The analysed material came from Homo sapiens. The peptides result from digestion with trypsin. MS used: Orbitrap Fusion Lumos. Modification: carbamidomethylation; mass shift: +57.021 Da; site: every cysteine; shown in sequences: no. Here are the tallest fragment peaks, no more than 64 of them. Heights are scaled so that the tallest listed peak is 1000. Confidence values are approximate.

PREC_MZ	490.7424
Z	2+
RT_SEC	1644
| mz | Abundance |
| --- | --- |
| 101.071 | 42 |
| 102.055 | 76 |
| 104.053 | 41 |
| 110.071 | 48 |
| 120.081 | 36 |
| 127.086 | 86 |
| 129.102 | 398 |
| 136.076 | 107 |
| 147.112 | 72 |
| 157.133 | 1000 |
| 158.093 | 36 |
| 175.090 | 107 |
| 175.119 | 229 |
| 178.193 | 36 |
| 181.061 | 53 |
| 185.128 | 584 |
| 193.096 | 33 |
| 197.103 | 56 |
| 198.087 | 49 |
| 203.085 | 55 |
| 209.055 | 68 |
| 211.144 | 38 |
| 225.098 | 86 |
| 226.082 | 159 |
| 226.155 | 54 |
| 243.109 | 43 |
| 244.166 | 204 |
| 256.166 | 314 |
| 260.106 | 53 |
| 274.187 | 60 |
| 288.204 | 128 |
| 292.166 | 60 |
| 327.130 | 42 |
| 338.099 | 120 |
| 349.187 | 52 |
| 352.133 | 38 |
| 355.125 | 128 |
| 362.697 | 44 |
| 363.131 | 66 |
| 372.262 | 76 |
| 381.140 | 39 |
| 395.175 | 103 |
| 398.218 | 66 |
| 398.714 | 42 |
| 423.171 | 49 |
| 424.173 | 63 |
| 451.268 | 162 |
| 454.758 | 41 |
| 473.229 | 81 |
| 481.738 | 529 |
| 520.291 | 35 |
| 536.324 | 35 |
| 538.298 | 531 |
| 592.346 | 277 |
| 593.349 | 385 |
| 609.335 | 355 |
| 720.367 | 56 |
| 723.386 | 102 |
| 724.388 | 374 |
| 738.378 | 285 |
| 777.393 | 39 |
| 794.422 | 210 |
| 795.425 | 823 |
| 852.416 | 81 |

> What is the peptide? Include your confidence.
QNEASYLR (very strong, 99%)

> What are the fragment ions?
101.071 a1, 102.055 immonium E, 136.076 immonium Y, 158.093 y1-NH3, 175.119 y1, 225.098 b2-H2O, 226.082 b2-NH3, 243.109 b2, 288.204 y2, 355.125 b3-NH3, 451.268 y3, 481.738 prec-H2O++, 520.291 y4-H2O, 538.298 y4, 609.335 y5, 720.367 y6-H2O, 738.378 y6, 852.416 y7
Another precursor seems to contribute: ALAMGYKPK/2 at m/z 489.77, with 147.112 y1, 185.128 b2, 244.166 y2, 256.166 b3, 372.262 y3, 592.346 y5, 723.386 y6, 794.422 y7